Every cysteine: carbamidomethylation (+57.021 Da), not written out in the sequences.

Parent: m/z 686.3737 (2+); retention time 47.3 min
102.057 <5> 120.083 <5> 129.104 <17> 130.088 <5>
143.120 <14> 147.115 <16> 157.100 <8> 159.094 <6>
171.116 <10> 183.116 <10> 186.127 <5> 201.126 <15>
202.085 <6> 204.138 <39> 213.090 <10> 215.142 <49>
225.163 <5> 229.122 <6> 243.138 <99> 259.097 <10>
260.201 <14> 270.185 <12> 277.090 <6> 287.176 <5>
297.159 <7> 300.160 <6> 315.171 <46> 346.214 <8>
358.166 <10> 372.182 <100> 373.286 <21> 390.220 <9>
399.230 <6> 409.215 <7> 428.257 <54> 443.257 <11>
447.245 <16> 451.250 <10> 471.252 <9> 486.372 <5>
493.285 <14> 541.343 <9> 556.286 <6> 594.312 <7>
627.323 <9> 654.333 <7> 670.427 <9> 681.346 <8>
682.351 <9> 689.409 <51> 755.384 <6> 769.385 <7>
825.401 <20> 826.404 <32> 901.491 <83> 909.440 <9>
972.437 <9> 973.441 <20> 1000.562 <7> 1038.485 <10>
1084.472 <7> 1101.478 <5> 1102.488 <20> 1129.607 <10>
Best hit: IEEVPDPVFAQK (confidence 0.99)
Modifications: none | Formula: C63H98N14O20 | Monoisotopic mass: 1370.7082 Da | Mass error: +18.0 ppm | Explained intensity: 53% | Bond coverage: 7 of 11 | Organism: Brochothrix thermosphacta | Neutral mass: 1370.733 Da | Order not shown by the fragments: I1-E2, P5-D6, P7-V8, A10-Q11
Fragment matches:
102.057 <5>[imm. E] 120.083 <5>[imm. F] 129.104 <17>[y_1-H2O] 130.088 <5>[y_1-NH3]
143.120 <14>[?] 147.115 <16>[y_1] 157.100 <8>[?] 159.094 <6>[?]
171.116 <10>[?] 183.116 <10>[?] 186.127 <5>[?] 201.126 <15>[internal-EV-CO]
202.085 <6>[?] 204.138 <39>[?] 213.090 <10>[internal-PD] 215.142 <49>[a_2]
225.163 <5>[?] 229.122 <6>[internal-EV] 243.138 <99>[b_2] 259.097 <10>[internal-EE]
260.201 <14>[?] 270.185 <12>[?] 277.090 <6>[?] 287.176 <5>[?]
297.159 <7>[?] 300.160 <6>[?] 315.171 <46>[?] 346.214 <8>[y_3]
358.166 <10>[internal-EEV] 372.182 <100>[b_3] 373.286 <21>[?] 390.220 <9>[?]
399.230 <6>[?] 409.215 <7>[internal-VPDP] 428.257 <54>[?] 443.257 <11>[a_4]
447.245 <16>[?] 451.250 <10>[y_8^2+] 471.252 <9>[b_4] 486.372 <5>[?]
493.285 <14>[y_4] 541.343 <9>[?] 556.286 <6>[internal-PDPVF] 594.312 <7>[?]
627.323 <9>[internal-PDPVFA] 654.333 <7>[?] 670.427 <9>[?] 681.346 <8>[?]
682.351 <9>[?] 689.409 <51>[y_6] 755.384 <6>[?] 769.385 <7>[?]
825.401 <20>[?] 826.404 <32>[?] 901.491 <83>[y_8] 909.440 <9>[?]
972.437 <9>[?] 973.441 <20>[?] 1000.562 <7>[y_9] 1038.485 <10>[?]
1084.472 <7>[?] 1101.478 <5>[?] 1102.488 <20>[?] 1129.607 <10>[y_10]
Probable co-eluting peptide: VGIEM[Oxidation]GSSFGWGK [z=2] - 157.100 (b_2), 204.138 (y_2), 270.185 (b_3), 390.220 (y_3), 399.230 (b_4), 447.245 (y_4), 594.312 (y_5), 681.346 (y_6), 825.401 (y_8), 972.437 (y_9), 1101.478 (y_10)

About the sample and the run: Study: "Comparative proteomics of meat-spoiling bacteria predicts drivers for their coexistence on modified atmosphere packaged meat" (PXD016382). Sample conditions: material: bacterial cells; medium: meat simulation medium; time: exponential growth phase. Digest: trypsin. Fragmentation was carried out by HCD, with Q Exactive HF-X as the instrument.